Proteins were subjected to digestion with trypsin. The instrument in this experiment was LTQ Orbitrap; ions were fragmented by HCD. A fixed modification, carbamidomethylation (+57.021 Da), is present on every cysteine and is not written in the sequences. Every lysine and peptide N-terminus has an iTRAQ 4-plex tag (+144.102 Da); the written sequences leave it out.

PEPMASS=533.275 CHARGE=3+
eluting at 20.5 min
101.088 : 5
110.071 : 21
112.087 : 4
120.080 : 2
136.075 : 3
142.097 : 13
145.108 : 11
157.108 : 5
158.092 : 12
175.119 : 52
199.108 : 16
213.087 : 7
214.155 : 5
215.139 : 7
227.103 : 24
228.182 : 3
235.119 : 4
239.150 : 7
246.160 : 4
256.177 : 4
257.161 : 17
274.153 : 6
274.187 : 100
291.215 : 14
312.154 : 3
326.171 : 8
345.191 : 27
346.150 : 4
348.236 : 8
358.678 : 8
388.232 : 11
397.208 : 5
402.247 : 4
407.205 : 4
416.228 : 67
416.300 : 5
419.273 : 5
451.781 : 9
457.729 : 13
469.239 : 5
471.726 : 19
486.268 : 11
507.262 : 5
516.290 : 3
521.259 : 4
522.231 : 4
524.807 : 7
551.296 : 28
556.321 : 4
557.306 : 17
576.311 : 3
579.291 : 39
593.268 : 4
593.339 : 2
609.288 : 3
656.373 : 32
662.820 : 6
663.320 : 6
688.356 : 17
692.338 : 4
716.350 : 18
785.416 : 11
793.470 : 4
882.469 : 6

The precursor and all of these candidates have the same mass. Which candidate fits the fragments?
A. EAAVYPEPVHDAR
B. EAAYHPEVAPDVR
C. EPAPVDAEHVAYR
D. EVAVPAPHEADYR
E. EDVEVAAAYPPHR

EAAYHPEVAPDVR, option B.

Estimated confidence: very strong
Fragment ions: 110.071 [imm(H)], 112.087 [imm(R-NH3)], 136.075 [imm(Y)], 145.108 [intact tag], 157.108 [y(1)-H2O], 158.092 [y(1)-NH3], 175.119 [y(1)], 199.108 [int. PE-CO], 213.087 [int. PD], 227.103 [int. PE], 235.119 [int. HP], 246.160 [a(1)], 256.177 [y(2)-H2O], 257.161 [y(2)-NH3], 274.153 [b(1)], 274.187 [y(2)], 312.154 [int. PDV], 326.171 [int. PEV], 345.191 [b(2)], 358.678 [b(5)(2+)], 388.232 [a(3)], 397.208 [int. PEVA], 407.205 [b(6)(2+)], 416.228 [b(3)], 469.239 [y(4)-NH3], 471.726 [b(7)(2+)], 486.268 [y(4)], 521.259 [b(8)(2+)], 551.296 [a(4)], 557.306 [y(5)], 579.291 [b(4)], 609.288 [int. PEVAPD], 656.373 [y(6)], 662.820 [b(11)(2+)], 663.320 [b(11)(2+) iso1], 688.356 [a(5)], 716.350 [b(5)], 785.416 [y(7)], 882.469 [y(8)]